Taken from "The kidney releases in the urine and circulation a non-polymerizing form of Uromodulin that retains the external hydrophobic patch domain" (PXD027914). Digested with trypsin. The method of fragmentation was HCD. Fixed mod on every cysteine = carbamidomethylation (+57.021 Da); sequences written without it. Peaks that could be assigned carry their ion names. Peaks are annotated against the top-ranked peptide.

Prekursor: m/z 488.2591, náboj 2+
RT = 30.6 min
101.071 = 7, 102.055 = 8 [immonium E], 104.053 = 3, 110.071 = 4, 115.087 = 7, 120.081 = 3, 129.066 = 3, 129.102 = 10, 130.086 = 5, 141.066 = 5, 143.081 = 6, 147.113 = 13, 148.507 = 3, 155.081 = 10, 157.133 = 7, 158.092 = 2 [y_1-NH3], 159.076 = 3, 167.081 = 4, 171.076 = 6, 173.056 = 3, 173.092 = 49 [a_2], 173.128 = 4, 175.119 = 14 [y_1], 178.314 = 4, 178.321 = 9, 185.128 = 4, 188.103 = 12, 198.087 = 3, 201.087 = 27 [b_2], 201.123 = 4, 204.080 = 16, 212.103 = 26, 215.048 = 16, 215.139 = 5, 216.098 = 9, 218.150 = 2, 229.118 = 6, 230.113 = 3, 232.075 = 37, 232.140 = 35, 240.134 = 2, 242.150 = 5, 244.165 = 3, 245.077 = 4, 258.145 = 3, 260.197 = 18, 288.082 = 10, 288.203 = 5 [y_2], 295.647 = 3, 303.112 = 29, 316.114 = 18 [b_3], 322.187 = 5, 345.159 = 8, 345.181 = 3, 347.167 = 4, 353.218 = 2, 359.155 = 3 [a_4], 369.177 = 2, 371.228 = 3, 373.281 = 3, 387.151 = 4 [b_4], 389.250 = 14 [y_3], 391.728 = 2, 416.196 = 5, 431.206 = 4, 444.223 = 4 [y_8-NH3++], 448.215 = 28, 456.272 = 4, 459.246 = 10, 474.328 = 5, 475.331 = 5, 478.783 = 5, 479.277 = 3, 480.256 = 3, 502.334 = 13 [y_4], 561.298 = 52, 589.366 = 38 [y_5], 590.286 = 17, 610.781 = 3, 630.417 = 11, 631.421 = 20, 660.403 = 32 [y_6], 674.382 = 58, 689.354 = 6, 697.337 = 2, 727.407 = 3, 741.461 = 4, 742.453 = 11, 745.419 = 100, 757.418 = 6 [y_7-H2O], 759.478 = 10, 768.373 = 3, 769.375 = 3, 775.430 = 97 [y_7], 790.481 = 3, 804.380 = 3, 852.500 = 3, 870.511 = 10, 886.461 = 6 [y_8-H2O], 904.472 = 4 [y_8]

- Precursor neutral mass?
  The expression (m/z − 1.00728) × 2 evaluates to 974.504 Da.

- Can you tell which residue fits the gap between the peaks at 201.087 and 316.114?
  The residue mass of aspartate (D) is 115.027, which matches the gap of 115.027.

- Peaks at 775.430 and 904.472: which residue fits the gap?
  The two peaks differ by 129.042; this matches glutamate (E), residue mass 129.043.

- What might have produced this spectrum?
  AEDASLTIR (99%)
Probable second peptide in the scan: ACALLTDGR, 2+, precursor 488.75. Ions: b_2 232.075, y_2 232.140, b_3 303.112, y_3 347.167, b_4 416.196, y_4 448.215, y_5 561.298, y_6 674.382, y_7 745.419